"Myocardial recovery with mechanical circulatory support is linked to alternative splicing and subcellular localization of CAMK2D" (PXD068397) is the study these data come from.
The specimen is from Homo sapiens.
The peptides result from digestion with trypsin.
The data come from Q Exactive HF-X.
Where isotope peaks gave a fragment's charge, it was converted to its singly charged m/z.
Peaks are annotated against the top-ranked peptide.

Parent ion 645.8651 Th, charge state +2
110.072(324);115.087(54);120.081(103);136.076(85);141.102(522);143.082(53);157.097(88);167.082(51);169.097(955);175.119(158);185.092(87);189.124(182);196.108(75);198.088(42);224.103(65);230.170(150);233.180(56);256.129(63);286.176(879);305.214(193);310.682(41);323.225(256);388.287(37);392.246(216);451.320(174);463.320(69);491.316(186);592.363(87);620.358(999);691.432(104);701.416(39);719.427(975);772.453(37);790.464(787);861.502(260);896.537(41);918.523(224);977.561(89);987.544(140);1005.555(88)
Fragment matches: 189.124 is y2 +AV, 286.176 is y3 +P, 392.246 is b1 +(tmtpro)-S, 491.316 is b2 +V, 620.358 is b3 +E, 719.427 is b4 +V, 790.464 is b5 +A, 861.502 is b6 +A, 918.523 is b7 +G, 1005.555 is b8 +S, 701.416 is b4-H2O, 772.453 is b5-H2O, 987.544 is b8-H2O, 463.320 is a2, 592.363 is a3, 691.432 is a4, 977.561 is a8, 115.087 is internal-AA-CO, 141.102 is internal-PA-CO, 143.082 is internal-AA, 157.097 is internal-SP-CO, 167.082 is internal-SP-H2O, 169.097 is internal-PA, 185.092 is internal-SP, 256.129 is internal-SPA, 305.214 is whole tag
Best candidate: (tmtpro)-SVEVAAGSPAV
Reliability: confident, 99%
PTMs: a TMTpro tag on the N-terminus | Theoretical neutral mass: 1289.7152 Da | Precursor error: +0.4 ppm | Backbone bonds with an ion: 9 of 10 | Species: Homo sapiens | Measured neutral mass: 1289.716 Da